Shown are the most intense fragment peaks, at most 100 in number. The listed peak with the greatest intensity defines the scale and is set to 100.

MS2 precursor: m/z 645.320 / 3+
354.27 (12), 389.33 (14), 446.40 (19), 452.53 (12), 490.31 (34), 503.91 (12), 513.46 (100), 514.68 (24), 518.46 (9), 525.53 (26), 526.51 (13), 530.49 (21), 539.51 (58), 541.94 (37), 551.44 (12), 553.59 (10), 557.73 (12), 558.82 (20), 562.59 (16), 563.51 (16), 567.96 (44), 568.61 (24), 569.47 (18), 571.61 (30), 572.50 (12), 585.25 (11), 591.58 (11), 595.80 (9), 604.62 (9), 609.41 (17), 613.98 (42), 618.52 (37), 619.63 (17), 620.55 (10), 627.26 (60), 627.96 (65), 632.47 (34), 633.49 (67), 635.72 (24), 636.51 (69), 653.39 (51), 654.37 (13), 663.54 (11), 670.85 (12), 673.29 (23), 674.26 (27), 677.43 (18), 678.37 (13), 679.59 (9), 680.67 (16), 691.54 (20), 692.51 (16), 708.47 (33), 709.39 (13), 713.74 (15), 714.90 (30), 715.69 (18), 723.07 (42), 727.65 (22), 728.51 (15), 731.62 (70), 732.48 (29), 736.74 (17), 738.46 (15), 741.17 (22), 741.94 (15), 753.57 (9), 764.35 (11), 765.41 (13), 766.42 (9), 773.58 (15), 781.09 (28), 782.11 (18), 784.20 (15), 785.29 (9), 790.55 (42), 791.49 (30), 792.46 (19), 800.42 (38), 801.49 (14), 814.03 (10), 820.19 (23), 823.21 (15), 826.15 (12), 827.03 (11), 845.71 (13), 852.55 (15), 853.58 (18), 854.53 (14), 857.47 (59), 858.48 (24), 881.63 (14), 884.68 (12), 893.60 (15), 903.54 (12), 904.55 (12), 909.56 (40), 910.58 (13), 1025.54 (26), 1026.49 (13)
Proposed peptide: LHVC(+57.02)VVGSGPAGFYTVDR
Certainty: 0.99
Modifications: carbamidomethylation on C4
Intensity explained: 35%
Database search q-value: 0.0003
Order not fixed by the main ion series: L1-V5, D17-R18
Peak annotations: y9++ at 513.46, y7 at 857.47, b11++ at 539.51, y5 at 653.39, b12++ at 567.96, b14++ at 723.07, y12++ at 613.98, b9 at 909.56, y6 at 800.42, y10++ at 541.94, y4 at 490.31, b6 at 708.47, y9 at 1025.54, y7 M+1 at 858.48, b5 at 609.41, b16++ at 823.21, b15++ at 773.58, b8 at 852.55, y3 at 389.33, y6 M+1 at 801.49, b6 M+1 at 709.39, b9 M+1 at 910.58, y5 M+1 at 654.37, y9 M+1 at 1026.49, b7 at 765.41, b10++ at 503.91, y13++ at 663.54

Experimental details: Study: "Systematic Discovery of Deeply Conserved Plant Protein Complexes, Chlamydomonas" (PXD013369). The sample material stems from Chlamydomonas reinhardtii. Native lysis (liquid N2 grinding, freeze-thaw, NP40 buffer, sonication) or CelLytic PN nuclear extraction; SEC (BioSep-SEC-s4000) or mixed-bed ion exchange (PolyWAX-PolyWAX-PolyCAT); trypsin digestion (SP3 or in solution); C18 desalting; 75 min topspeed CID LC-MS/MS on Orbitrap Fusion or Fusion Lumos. The sample: run type: fraction series; strain: UTEX 2337 (cell wall-less); material: whole cells; extract: nuclear extract (CelLytic PN kit); method: size exclusion fractionation (BioSep-SEC-s4000), Orbitrap Fusion; fraction: 34. The sample was digested using trypsin. The fragment scans are low resolution (about ±0.5 m/z).